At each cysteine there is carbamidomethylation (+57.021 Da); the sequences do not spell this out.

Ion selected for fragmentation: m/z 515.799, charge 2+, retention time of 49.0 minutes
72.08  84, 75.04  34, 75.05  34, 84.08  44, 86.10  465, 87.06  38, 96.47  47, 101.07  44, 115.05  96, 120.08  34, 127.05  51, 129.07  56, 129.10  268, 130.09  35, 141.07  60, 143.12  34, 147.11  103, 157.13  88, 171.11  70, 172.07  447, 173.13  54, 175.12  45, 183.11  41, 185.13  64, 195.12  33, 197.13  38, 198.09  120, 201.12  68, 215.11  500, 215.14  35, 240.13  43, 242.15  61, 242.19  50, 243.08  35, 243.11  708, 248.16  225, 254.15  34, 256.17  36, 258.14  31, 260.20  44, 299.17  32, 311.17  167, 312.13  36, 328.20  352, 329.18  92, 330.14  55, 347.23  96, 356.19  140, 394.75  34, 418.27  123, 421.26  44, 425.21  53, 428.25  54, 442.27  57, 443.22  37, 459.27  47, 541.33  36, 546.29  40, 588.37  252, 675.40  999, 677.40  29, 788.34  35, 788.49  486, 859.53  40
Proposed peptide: GGGALSAVAVTK, probability 99%
Modified residues: none; Formula: C44H79N13O15; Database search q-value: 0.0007; Order taken from the database: A7-V8
Marked peaks:
| m/z | ion |
|---|---|
| 72.08 | Imm-V |
| 84.08 | Imm-K-NH3 |
| 86.10 | Imm-L/I |
| 87.06 | a2 |
| 101.07 | internal-GA-CO |
| 115.05 | b2 |
| 129.07 | internal-GA |
| 129.10 | y1-H2O |
| 130.09 | y1-NH3 |
| 143.12 | internal-AV-CO |
| 147.11 | y1 |
| 157.13 | internal-AL-CO |
| 171.11 | internal-AV |
| 172.07 | b3 |
| 173.13 | internal-LS-CO |
| 183.11 | internal-LS-H2O |
| 185.13 | internal-AL |
| 201.12 | internal-LS |
| 215.11 | a4 |
| 240.13 | internal-SAV-H2O |
| 242.15 | internal-GAL |
| 243.11 | b4 |
| 248.16 | y2 |
| 258.14 | internal-SAV |
| 299.17 | internal-GGAL |
| 328.20 | a5 |
| 347.23 | y3 |
| 356.19 | b5 |
| 394.75 | y8++ |
| 418.27 | y4 |
| 421.26 | y9-H2O++ |
| 425.21 | b6-H2O |
| 443.22 | b6 |
| 588.37 | y6 |
| 675.40 | y7 |
| 788.49 | y8 |
| 859.53 | y9 |

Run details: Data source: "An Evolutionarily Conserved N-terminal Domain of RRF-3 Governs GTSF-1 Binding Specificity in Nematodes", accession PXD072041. The study's record names Caenorhabditis briggsae and Pristionchus pacificus. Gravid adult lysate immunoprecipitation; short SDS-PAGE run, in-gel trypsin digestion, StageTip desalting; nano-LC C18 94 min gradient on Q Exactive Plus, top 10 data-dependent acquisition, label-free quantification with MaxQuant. Sample details: material: whole animals (gravid adults); genotype: wild type; treatment: IgG control (rabbit IgG); time: adult; extract: immunoprecipitation. Digestion protease: trypsin. Spectra from Q Exactive Plus, fragmentation method HCD.